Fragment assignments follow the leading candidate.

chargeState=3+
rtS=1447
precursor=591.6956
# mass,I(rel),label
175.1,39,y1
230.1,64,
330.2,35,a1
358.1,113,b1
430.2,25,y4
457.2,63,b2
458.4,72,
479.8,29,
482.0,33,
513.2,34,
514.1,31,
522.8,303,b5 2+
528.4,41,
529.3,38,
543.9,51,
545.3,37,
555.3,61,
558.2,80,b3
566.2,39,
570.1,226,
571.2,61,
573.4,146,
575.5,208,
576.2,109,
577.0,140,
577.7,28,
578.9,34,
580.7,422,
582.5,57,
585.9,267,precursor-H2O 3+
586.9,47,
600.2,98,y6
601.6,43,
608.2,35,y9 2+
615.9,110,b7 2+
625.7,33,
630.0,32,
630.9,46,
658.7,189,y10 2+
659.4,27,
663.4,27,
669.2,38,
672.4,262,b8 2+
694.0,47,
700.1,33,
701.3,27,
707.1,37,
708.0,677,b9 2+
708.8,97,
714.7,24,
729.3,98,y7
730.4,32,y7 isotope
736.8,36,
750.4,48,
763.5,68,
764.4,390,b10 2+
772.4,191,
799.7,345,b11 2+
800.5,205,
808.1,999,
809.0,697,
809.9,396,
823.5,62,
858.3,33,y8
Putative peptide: (tmt)-QVTK(tmt)EEGLALAR
Confidence: almost certain
PTMs: a TMT 6/10/11-plex tag on the N-terminus and a TMT 6/10/11-plex tag on K4
Molecular formula: C72[13C]8H139N19[15N]2O23
Calculated mass: 1772.0562 Da
Precursor mass error: +5.0 ppm
Intensity explained: 38%
Backbone bonds with an ion: 11 of 11
Protein's organism: Homo sapiens

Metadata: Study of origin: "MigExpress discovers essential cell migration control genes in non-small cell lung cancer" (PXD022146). The sample was prepared from Homo sapiens. Conditions of this sample: material: cultured cells (cell lysate); medium: RPMI with 10% FBS. For digestion, trypsin was used. Measured on Orbitrap Fusion Lumos (CID). Fragment masses are of low resolution, good to about 0.5 m/z.